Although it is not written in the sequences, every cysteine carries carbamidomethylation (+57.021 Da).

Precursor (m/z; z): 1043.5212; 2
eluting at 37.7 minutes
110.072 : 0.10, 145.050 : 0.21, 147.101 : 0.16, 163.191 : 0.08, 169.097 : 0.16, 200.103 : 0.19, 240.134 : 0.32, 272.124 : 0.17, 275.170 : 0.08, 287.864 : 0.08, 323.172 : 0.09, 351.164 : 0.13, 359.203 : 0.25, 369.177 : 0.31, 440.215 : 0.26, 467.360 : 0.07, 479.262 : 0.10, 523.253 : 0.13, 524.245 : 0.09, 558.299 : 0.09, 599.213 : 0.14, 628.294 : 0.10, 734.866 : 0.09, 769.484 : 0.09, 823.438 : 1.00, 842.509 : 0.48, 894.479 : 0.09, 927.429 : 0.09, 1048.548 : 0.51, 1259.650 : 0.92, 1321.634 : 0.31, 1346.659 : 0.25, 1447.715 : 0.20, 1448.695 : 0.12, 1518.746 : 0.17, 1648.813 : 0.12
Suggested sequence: AQPAAEATSPNPGAPPAAQPSR (0.90)
Modifications: none
Precursor mass error: +1.9 ppm
Bonds covered: 10 of 21
Source protein: EF-hand domain-containing protein (CHLRE_16g650750v5, A0A2K3CSU1)
Protein positions: 26-47
Fragment matches: 359.203 [y(3)], 558.299 [y(5)], 823.438 [y(8)], 894.479 [y(9)], 1048.548 [y(11)], 1259.650 [y(13)], 1346.659 [y(14)], 1447.715 [y(15)], 1518.746 [y(16)], 200.103 [b(2)], 351.164 [b(4)-NH3], 169.097 [int PA], 240.134 [int PAA], 272.124 [int AAE], 323.172 [int PGAP], 369.177 [int PAAE], 440.215 [int PAAEA]

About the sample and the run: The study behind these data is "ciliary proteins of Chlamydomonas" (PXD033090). Material from Chlamydomonas reinhardtii was analysed. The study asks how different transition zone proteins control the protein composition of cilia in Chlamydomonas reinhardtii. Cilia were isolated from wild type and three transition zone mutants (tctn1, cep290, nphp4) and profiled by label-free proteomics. Conditions of this sample: strain: 21gr (CC-1690, mt+); genotype: wild type; material: cilia. Digestion protease: trypsin. Precursors were fragmented using HCD; instrument: Q Exactive HF.